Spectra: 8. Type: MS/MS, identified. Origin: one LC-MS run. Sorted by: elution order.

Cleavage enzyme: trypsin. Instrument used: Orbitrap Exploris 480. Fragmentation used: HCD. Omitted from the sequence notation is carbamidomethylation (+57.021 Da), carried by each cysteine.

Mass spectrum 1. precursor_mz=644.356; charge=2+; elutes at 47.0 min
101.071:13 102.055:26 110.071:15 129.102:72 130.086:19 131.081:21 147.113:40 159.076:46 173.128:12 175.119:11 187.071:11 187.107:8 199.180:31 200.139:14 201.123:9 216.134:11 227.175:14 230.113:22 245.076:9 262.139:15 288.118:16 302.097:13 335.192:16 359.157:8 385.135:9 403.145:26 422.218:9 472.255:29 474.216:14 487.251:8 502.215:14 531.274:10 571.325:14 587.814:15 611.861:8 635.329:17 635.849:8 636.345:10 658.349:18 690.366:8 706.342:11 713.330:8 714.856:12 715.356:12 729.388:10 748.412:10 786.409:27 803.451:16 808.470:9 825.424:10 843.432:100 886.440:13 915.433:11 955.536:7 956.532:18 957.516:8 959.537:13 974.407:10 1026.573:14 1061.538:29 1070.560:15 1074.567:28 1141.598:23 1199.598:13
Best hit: LLAQRPEFADK
Reliability: confident
Backbone bonds with an ion: 7 of 10
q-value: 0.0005
Residues the ladder does not order: A3-R5, P6-E7
Ions assigned: y1 +K = 147.11, y2 +D = 262.14, y6 = 706.34, y9 +AQR = 1061.54, y9^2 = 531.27, y10^2 +L = 587.81, b2 +LL = 227.18, b7 = 808.47, b8 +F = 955.54, b9 +A = 1026.57, b10 +D = 1141.60, y1-18 = 129.10, y1-17 = 130.09, a2 = 199.18, p-17^2 = 635.85, immonium Q = 101.07, immonium E = 102.06, p-17^2+i = 636.35

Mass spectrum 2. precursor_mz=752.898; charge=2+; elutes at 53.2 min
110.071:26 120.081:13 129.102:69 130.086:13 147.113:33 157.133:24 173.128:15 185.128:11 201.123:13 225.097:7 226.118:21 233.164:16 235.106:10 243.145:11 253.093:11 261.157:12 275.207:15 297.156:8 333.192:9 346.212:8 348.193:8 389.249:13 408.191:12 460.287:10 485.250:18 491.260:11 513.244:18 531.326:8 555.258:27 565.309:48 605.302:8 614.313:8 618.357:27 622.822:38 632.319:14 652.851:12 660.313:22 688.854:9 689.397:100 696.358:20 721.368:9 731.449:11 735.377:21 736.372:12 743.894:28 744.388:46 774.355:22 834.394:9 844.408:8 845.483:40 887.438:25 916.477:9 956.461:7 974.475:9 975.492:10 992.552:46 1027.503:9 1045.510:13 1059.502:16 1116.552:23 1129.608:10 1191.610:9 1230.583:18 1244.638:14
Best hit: LFDHFNISAANKK
Reliability: confident
Backbone bonds with an ion: 12 of 12
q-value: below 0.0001
Residues the ladder does not order: none
Ions assigned: y1 +K = 147.11, y2 +K = 275.21, y3 +N = 389.25, y4 +A = 460.29, y5 +A = 531.33, y6 +S = 618.36, y7 +I = 731.45, y8 +N = 845.48, y9 +F = 992.55, y10 +H = 1129.61, y10^2 = 565.31, y11 +D = 1244.64, y11^2 = 622.82, y12^2 +F = 696.36, b2 +LF = 261.16, b4 +DH = 513.24, b5 +F = 660.31, b6 +N = 774.36, b7 +I = 887.44, b8 +S = 974.48, b9 +A = 1045.51, b10 +A = 1116.55, b11 +N = 1230.58, y1-18 = 129.10, y1-17 = 130.09, y11-17^2 = 614.31, b2-18 = 243.15, b8-18 = 956.46, b9-18 = 1027.50, a2 = 233.16, a3 = 348.19, a4 = 485.25, a5 = 632.32, p-18^2 = 743.89, p-17^2 = 744.39, internal IS-28 = 173.13, internal IS = 201.12, internal DH-28 = 225.10, internal DH = 253.09, immonium H = 110.07, immonium F = 120.08

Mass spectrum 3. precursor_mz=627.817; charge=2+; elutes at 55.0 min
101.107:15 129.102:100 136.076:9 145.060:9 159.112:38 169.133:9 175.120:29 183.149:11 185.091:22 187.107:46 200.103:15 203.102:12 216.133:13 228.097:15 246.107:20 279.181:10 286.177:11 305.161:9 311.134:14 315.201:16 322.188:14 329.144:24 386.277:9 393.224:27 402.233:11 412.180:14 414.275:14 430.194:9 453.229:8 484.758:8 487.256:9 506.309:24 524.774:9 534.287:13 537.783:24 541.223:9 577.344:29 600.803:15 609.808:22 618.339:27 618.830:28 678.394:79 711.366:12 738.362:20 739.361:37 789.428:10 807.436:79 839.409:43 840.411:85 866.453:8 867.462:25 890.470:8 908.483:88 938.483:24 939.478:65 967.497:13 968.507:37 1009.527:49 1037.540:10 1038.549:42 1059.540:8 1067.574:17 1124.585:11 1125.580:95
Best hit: SGTTTETALAFR
Reliability: confident
Backbone bonds with an ion: 10 of 11
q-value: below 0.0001
Residues the ladder does not order: S1-G2
Ions assigned: y1 +R = 175.12, y2 +F = 322.19, y3 +A = 393.22, y4 +L = 506.31, y5 +A = 577.34, y6 +T = 678.39, y7 +E = 807.44, y8 +T = 908.48, y9 +T = 1009.53, b2 +SG = 145.06, b3 +T = 246.11, y2-17 = 305.16, y7-18 = 789.43, y8-18 = 890.47, b3-18 = 228.10, b4-18 = 329.14, b5-18 = 430.19, internal TAL = 286.18
Probable co-eluting peptide: KSVVTGVEMFR/2 at m/z 626.84, with b2 = 216.13, b3 = 315.20, y3 = 453.23, y6 = 738.36, y7 = 839.41, y9 = 1037.54

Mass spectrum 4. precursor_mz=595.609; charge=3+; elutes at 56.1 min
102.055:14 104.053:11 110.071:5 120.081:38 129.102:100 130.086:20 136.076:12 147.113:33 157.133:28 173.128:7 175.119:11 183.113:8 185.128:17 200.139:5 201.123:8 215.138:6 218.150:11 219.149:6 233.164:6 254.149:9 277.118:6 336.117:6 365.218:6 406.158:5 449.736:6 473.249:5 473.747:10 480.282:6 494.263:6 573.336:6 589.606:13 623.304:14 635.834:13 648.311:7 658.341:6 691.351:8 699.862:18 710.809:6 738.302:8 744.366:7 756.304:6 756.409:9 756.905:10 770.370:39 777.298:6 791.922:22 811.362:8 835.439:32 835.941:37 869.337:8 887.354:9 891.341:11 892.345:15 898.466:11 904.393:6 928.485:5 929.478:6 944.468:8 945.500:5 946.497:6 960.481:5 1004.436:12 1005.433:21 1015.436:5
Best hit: [-17.0265]-QGEGDKGTMKFEEFAK
Reliability: confident
Backbone bonds with an ion: 9 of 15
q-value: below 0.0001
Residues the ladder does not order: Q1-E3, G4-D5, K6-M9
Ions assigned: y1 +K = 147.11, y2 +A = 218.15, y3 +F = 365.22, y3^2 = 183.11, y4 +E = 494.26, y5 +E = 623.30, y6 +F = 770.37, y7 +K = 898.47, y7^2 = 449.74, y11^2 = 658.34, y13^2 +GD = 744.37, b9 = 887.35, b13^2 = 710.81, y1-18 = 129.10, y1-17 = 130.09, y2-18 = 200.14, y2-17 = 201.12, b8-18 = 738.30, b9-18 = 869.34, p-18^3 = 589.61, internal FEE = 406.16, immonium E = 102.06, immonium M = 104.05, immonium F = 120.08

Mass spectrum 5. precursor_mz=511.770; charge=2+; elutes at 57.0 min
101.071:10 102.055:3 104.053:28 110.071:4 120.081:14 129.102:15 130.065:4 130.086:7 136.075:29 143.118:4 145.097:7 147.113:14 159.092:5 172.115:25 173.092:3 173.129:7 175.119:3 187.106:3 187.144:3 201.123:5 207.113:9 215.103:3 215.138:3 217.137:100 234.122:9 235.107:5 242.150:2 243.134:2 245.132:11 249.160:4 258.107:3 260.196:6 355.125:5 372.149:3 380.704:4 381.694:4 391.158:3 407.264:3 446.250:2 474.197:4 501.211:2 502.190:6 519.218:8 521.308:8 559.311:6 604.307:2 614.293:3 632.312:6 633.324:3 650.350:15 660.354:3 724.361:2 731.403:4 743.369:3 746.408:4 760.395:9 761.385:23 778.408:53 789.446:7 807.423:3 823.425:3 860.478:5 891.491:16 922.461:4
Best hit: MIQENFIK
Reliability: confident
Backbone bonds with an ion: 7 of 7
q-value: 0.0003
Residues the ladder does not order: none
Ions assigned: y1 +K = 147.11, y2 +I = 260.20, y3 +F = 407.26, y4 +N = 521.31, y5 +E = 650.35, y6 +Q = 778.41, y7 +I = 891.49, y7^2 = 446.25, b2 +MI = 245.13, y1-18 = 129.10, y1-17 = 130.09, y5-17 = 633.32, y6-18 = 760.40, y6-17 = 761.39, y6-18^2 = 380.70, a2 = 217.14, internal IQ = 242.15, internal QE = 258.11, internal QEN = 372.15, internal ENF = 391.16, internal QENF = 519.22, immonium Q = 101.07, immonium E = 102.06, immonium M = 104.05, immonium F = 120.08

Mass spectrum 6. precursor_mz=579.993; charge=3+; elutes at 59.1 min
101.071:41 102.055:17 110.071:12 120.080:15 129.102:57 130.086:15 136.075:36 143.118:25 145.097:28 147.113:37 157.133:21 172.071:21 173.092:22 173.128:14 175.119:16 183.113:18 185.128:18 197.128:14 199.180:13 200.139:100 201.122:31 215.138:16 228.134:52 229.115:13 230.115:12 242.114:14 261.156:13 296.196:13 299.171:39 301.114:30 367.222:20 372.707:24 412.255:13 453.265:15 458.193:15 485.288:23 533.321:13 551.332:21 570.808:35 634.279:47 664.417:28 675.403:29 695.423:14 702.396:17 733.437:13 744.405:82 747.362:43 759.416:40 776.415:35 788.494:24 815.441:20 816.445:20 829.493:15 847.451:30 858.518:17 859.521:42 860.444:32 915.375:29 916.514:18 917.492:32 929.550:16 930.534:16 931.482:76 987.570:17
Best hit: RVPPTLSATAPLQQMK
Reliability: probable
Backbone bonds with an ion: 5 of 15
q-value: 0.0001
Residues the ladder does not order: R1-T5, S7-T9, P11-M15
Ions assigned: y1 +K = 147.11, y6 = 744.41, y6^2 = 372.71, y7 +A = 815.44, b5 = 551.33, b6 +L = 664.42, y1-18 = 129.10, y1-17 = 130.09, b2-17^2 = 120.08, b5-18 = 533.32, b7-18 = 733.44, b7-18^2 = 367.22, b9-18^2 = 453.27, immonium Q = 101.07, y7+i = 816.45

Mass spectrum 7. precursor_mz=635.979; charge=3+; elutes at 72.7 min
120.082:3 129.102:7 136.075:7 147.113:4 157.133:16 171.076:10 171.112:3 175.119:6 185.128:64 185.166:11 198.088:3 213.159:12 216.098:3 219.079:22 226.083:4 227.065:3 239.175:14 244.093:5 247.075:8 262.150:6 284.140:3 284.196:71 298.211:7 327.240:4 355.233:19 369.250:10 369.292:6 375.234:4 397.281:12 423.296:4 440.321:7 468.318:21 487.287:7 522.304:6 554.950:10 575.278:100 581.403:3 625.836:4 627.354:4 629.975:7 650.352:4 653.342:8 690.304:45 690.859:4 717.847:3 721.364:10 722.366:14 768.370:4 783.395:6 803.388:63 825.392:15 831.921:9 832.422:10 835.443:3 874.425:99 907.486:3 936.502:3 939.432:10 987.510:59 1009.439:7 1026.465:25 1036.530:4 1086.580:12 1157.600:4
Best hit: QDPWETIEEKYPVGSK
Reliability: probable
Backbone bonds with an ion: 8 of 15
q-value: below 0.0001
Residues the ladder does not order: Q1-D2, W4-E5, T6-I7, E9-K10, P12-S15
Ions assigned: y1 +K = 147.11, y5 = 487.29, y6 +Y = 650.35, y8 +EK = 907.49, y9 +E = 1036.53, y11^2 +TI = 625.84, y13^2 +WE = 783.40, y14^2 +P = 831.92, y14^3 = 554.95, b2 +QD = 244.09, y1-18 = 129.10, b2-18 = 226.08, b2-17 = 227.07, a2 = 216.10, p-18^3 = 629.98, immonium Y = 136.08, y14^2+i = 832.42
Probable co-eluting peptide: LAVLAIDPSSER/2 at m/z 635.86, with y1 = 175.12, b2 = 185.13, b3 = 284.20, b4 = 397.28, b5 = 468.32, y5 = 575.28, b6 = 581.40, y6 = 690.30, y7 = 803.39, y8 = 874.43, y9 = 987.51, y10 = 1086.58

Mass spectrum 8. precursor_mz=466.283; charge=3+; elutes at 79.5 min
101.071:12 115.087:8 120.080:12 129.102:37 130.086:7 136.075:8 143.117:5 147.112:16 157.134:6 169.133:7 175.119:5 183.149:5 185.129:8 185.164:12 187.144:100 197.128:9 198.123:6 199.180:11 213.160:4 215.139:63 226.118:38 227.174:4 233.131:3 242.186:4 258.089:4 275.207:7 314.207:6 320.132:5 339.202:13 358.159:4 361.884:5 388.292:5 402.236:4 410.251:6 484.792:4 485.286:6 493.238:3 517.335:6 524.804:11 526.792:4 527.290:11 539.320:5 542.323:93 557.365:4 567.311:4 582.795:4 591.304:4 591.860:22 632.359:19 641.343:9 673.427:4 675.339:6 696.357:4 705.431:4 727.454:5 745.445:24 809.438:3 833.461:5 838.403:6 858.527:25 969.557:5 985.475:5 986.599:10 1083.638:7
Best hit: TLVPQIIDELKK
Reliability: confident
Backbone bonds with an ion: 10 of 11
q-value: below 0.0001
Organism: Bacteroides intestinalis
Residues the ladder does not order: T1-L2
Ions assigned: y1 +K = 147.11, y2 +K = 275.21, y3 +L = 388.29, y4 +E = 517.34, y5 +D = 632.36, y6 +I = 745.45, y7 +I = 858.53, y8 +Q = 986.60, y9 +P = 1083.64, y9^2 = 542.32, y9^3 = 361.88, y10^2 +V = 591.86, b2 +TL = 215.14, b3 +V = 314.21, b5 +PQ = 539.32, y1-18 = 129.10, y1-17 = 130.09, y8-17 = 969.56, y8-18^2 = 484.79, y8-17^2 = 485.29, b2-18 = 197.13, a2 = 187.14, internal LV-28 = 185.16, internal PQ-28 = 198.12, internal II-28 = 199.18, internal LV = 213.16, internal PQ = 226.12, internal II = 227.17, internal LK = 242.19, internal PQI = 339.20, internal IDE = 358.16, internal PQIID = 567.31, internal PQIIDE = 696.36, immonium Q = 101.07